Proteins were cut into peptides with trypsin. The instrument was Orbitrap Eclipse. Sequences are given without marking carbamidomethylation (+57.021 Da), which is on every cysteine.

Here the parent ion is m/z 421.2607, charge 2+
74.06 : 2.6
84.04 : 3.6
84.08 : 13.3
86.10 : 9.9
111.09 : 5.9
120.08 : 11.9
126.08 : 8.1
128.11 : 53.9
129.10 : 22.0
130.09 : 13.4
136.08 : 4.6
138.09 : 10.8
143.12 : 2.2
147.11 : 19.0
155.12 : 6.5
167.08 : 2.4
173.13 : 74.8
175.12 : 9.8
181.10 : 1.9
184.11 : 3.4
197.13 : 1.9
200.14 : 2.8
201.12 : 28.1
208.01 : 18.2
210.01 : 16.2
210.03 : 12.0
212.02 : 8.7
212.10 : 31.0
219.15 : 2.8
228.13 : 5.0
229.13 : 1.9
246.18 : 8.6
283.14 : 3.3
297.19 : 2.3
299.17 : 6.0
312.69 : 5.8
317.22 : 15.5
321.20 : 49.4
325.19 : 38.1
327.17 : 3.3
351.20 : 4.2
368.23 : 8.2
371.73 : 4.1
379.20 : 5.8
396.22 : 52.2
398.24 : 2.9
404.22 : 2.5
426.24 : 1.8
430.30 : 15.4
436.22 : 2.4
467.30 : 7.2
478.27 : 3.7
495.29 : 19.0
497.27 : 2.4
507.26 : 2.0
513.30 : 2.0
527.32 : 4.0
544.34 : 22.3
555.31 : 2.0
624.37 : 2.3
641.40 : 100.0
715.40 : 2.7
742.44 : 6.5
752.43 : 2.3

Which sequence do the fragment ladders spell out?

The precursor ion at m/z 421.2607 carries charge 2+, so its neutral mass is 840.507 Da.

Beginning at water plus a proton (19.018), read the y ions from the C-terminus:
y1 147.11: +128.09 = K
y2 246.18: +99.07 = V
y3 317.22: +71.04 = A
y4 430.30: +113.08 = L/I
y5 544.34: +114.04 = N
y6 641.40: +97.06 = P
y7 742.44: +101.04 = T
Spacing between the final y ion and MH+: 99.07 = V

VTPNLAVK, calculated mass 840.507 Da, is the peptide that was matched. The ladders do not distinguish L from I.

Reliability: 0.99
Fragment annotation:
Imm-T 74.06
Imm-K-NH3 84.08
Imm-L/I 86.10
y1-H2O 129.10
y1-NH3 130.09
y1 147.11
a2 173.13
internal PN-CO 184.11
internal NL-CO 200.14
b2 201.12
internal PN 212.10
internal NL 228.13
y2 246.18
internal NLA 299.17
y6-NH3^2+ 312.69
y3 317.22
y6^2+ 321.20
internal PNL 325.19
y7^2+ 371.73
internal PNLA 396.22
internal NLAV 398.24
internal TPNL 426.24
y4 430.30
internal PNLAV 495.29
y5-NH3 527.32
y5 544.34
y6-NH3 624.37
y6 641.40
y7 742.44